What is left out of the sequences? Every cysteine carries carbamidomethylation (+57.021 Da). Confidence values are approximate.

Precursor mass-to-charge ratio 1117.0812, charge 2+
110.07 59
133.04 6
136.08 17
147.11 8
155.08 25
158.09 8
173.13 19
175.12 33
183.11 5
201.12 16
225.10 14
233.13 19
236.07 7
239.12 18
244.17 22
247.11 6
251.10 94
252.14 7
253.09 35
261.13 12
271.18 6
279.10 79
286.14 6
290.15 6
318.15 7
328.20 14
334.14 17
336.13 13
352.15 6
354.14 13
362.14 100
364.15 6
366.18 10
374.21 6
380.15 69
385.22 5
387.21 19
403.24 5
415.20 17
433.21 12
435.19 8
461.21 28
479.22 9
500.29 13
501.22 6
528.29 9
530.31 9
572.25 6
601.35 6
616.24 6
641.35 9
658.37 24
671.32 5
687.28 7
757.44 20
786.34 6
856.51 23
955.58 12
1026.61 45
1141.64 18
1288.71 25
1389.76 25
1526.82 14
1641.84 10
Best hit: DYTVIDHTFDAVVVGAGGAGLR, probability 0.99
PTMs: none
Molecular formula: C99H153N27O32
Calculated mass: 2232.1175 Da
Precursor error: +13.6 ppm
Share of listed intensity explained: 80%
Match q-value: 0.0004
From protein: Succinate dehydrogenase flavoprotein subunit 1 SDH1 (CSKR_112810, A0A8T1MTS0)
Position in protein: 38-59
Protein's organism: Clonorchis sinensis
Precursor neutral mass: 2232.148 Da
What each peak is:
* 362.14 = b3-H2O
* 251.10 = a2
* 279.10 = b2
* 380.15 = b3
* 110.07 = immonium H
* 1026.61 = y12
* 253.09 = internal-DH
* 175.12 = y1
* 461.21 = b4-H2O
* 1389.76 = y15
* 1288.71 = y14
* 658.37 = y8
* 856.51 = y10
* 757.44 = y9
* 173.13 = internal-TV-CO
* 239.12 = internal-HT
* 1141.64 = y13
* 136.08 = immonium Y
* 334.14 = internal-FDA
* 201.12 = internal-TV
* 328.20 = y3-NH3
* 225.10 = internal-DH-CO
* 1526.82 = y16
* 336.13 = internal-DHT-H2O
* 354.14 = internal-DHT
* 955.58 = y11
* 433.21 = internal-FDAV
* 366.18 = internal-IDH
* 1641.84 = y17
* 530.31 = y6
* 479.22 = b4
* 435.19 = internal-TFDA
* 158.09 = y1-NH3
* 352.15 = a3
* 501.22 = internal-DHTF
* 364.15 = internal-TFD
* 601.35 = y7
* 271.18 = y2-NH3
* 286.14 = internal-DAV
* 183.11 = internal-TV-H2O

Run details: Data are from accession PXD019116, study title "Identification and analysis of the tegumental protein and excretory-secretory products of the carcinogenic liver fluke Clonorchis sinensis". The study's record names Rattus norvegicus and Clonorchis sinensis. Sample conditions: time: adult stage. For digestion, trypsin was used. Data were collected on LTQ Orbitrap Elite.